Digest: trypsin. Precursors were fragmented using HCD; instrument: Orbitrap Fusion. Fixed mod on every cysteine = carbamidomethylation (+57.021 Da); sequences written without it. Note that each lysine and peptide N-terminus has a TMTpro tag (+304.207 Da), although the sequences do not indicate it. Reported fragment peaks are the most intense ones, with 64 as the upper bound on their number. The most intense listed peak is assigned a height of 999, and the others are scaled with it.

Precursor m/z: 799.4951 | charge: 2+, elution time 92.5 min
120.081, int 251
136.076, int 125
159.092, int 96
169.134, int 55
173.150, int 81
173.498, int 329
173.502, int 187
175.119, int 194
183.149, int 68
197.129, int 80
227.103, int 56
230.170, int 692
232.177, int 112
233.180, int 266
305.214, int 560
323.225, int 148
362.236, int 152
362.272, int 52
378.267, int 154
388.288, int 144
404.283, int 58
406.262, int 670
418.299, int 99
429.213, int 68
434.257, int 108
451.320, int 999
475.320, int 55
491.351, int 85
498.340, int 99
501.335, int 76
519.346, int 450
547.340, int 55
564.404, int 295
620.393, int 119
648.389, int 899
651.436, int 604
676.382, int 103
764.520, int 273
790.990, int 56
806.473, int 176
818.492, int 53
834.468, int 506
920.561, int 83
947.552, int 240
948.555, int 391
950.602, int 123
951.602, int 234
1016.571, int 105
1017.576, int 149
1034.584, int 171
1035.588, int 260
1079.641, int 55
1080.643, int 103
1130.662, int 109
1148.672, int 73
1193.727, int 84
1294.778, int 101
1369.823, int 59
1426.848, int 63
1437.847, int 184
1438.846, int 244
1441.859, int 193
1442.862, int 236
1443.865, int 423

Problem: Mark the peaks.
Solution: [(159.09, "immonium W"), (305.21, "intact tag"), (378.27, "a1"), (406.26, "b1"), (429.21, "int(LEW)"), (451.32, "y1"), (491.35, "a2"), (501.34, "b2-18"), (519.35, "b2"), (564.40, "y2"), (620.39, "a3"), (648.39, "b3"), (651.44, "y3"), (764.52, "y4"), (806.47, "a4"), (834.47, "b4"), (947.55, "b5"), (950.60, "y5"), (1016.57, "b6-18"), (1034.58, "b6"), (1079.64, "y6")]

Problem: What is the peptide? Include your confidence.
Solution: TLEWLSLK
Confidence: 99%